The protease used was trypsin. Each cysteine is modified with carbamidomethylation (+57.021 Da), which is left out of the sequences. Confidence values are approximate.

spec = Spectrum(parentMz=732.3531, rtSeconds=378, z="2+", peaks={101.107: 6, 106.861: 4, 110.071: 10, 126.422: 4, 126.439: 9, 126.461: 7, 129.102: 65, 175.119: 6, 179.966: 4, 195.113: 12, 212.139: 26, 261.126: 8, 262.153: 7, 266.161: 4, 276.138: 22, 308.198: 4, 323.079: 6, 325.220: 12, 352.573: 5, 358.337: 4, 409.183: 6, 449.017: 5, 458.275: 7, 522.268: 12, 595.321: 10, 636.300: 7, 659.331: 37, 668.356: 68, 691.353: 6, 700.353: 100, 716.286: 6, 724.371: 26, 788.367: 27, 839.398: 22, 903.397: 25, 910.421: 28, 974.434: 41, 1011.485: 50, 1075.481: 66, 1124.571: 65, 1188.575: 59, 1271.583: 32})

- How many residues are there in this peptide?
  It has 12 residues.

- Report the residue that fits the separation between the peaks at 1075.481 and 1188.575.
  The gap comes to 113.094. The residue that fits is leucine or isoleucine (L/I), residue mass 113.084.

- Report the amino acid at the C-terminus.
  R, that is, arginine.

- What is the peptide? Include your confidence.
  KM[+15.9949]LTADEHLM[+15.9949]SR, 99%

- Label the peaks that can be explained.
  175.119 y1+, 262.153 y2+, 409.183 y3+, 522.268 y4+, 659.331 y5+, 788.367 y6+, 903.397 y7+, 974.434 y8+, 1075.481 y9+, 1188.575 y10+, 276.138 b2+, 458.275 y4-CH4SO+, 724.371 y6-CH4SO+, 839.398 y7-CH4SO+, 1011.485 y9-CH4SO+, 1124.571 y10-CH4SO+, 212.139 b2-CH4SO+, 325.220 b3-CH4SO+, 1271.583 b11-H2O+, 636.300 b11-H2O++, 101.107 a1+, 700.353 parent-CH4SO++, 110.071 imm. H

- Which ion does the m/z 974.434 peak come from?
  The signal at m/z 974.434 is annotated y8+: the last 8 residues (ADEHLMSR), charge 1+.